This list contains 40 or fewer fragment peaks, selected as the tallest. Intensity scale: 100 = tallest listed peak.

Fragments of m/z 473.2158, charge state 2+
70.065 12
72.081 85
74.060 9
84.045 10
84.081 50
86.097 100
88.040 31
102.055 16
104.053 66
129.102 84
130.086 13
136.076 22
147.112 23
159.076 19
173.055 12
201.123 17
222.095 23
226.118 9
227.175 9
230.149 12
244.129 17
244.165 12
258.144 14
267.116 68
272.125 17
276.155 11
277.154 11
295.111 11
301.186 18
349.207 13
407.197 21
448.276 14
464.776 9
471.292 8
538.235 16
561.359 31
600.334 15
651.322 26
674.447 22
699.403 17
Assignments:
y1 +K: 147.112
y2 +E: 276.155
y3 +M: 407.197
y4 +M: 538.235
y5 +L: 651.322
b2 +MY: 295.111
y1-H2O: 129.102
y1-NH3: 130.086
y2-H2O: 258.144
a2: 267.116
imm E-H2O: 84.045
imm K-NH3: 84.081
imm L/I: 86.097
imm E: 102.055
imm M: 104.053
imm Y: 136.076
Candidate: MYLMMEK
Confidence in the match: 99%
Close rivals: n/a
Mods: none | Chemical formula: C41H68N8O11S3 | Error: +0.1 ppm | Intensity explained: 55%
Further peaks fit a co-eluting peptide: DAKTEADDLTKVEGIGPK (4+), giving y2 244.165, y3 301.186, y5 471.292, y6 600.334, y7 699.403

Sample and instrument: The sample is from Maribacter sp. MAR_2009_72. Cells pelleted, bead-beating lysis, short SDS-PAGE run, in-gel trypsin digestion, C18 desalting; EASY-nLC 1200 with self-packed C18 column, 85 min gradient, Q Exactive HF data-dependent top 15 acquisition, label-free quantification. The sample: strain: MAR_2009_72 (DSM 29384); material: cells; medium: HaHa_100V with 0.3 g/L casamino acids; treatment: galactose; dose: 2 g/L; time: harvest at OD600 0.25. Proteins were subjected to digestion with trypsin. Spectra from Q Exactive HF, fragmentation method HCD.